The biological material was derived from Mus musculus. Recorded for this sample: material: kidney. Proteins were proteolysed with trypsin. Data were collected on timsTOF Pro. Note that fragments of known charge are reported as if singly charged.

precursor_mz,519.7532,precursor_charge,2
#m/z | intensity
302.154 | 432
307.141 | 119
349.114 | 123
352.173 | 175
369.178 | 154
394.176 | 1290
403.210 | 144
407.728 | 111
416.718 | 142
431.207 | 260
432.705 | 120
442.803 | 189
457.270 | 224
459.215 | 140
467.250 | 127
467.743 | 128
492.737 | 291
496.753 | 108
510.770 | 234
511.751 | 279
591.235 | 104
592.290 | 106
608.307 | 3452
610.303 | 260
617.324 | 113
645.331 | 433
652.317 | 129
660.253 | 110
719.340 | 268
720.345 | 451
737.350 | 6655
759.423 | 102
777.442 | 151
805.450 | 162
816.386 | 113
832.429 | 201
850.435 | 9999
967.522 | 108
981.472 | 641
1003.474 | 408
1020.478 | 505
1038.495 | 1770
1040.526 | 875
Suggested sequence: GMLEK(hib)SC(cam)K
ID confidence: 90%
Other possibilities: none
Molecular formula: C42H75N11O15S2
Precursor error: +3.2 ppm
Matched intensity: 80%
Bond coverage: 6 of 7
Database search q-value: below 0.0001
Protein: Spectrin alpha chain, non-erythrocytic 1 (Sptan1, P16546)
Residues: 1085-1092
Precursor neutral mass: 1037.492 Da
Order not shown by the fragments: C7-K8
Peak assignments: y6 (850.435), y5 (737.350), y4 (608.307), precursor (1038.495), y3 (394.176), y7 (981.472), b5 (645.331), b3 (302.154), y5-H2O (719.340), y6-H2O (832.429), y5++ (369.178), y6-H2O++ (416.718), y2 (307.141)